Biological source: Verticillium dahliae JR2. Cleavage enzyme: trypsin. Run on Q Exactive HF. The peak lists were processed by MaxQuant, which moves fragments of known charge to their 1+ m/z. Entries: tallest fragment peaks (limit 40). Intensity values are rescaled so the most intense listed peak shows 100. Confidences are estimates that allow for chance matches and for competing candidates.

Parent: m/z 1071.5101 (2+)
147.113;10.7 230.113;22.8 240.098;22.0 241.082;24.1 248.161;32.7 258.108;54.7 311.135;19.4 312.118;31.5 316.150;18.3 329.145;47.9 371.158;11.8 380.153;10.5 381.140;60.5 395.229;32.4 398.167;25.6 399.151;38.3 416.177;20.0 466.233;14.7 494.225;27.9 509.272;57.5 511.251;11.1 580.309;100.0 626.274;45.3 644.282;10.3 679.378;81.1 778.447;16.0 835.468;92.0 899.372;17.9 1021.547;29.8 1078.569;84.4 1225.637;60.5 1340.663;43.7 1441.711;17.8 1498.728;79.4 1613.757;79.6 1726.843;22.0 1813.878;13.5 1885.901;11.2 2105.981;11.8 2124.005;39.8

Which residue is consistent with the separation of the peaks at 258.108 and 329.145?
The peaks are 71.037 apart, matching alanine (A) with residue mass 71.037.

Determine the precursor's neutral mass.
2141.006 Da [(m/z − 1.00728) × 2].

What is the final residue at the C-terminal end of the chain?
K (lysine).

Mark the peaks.
y(1): 147.113
y(2): 248.161
y(3): 395.229
y(4): 509.272
y(5): 580.309
y(6): 679.378
y(7): 778.447
y(8): 835.468
y(9): 1021.547
y(10): 1078.569
y(11): 1225.637
y(12): 1340.663
y(13): 1441.711
y(14): 1498.728
y(15): 1613.757
y(16): 1726.843
y(17): 1813.878
b(2): 258.108
b(3): 329.145
b(4): 416.177
b(6): 644.282
b(2)-H2O: 240.098
b(2)-NH3: 241.082
b(3)-H2O: 311.135
b(3)-NH3: 312.118
b(4)-H2O: 398.167
b(4)-NH3: 399.151
b(5)-H2O: 511.251
b(6)-H2O: 626.274
b(9)-H2O: 899.372
a(2): 230.113
internal SLD: 316.150

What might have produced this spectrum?
1) QEASLDGTDFGWGVVANFTK: confident

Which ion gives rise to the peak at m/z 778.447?
m/z: 778.447 | Ion: y(7) | Description: the last 7 residues (VVANFTK), charge 1+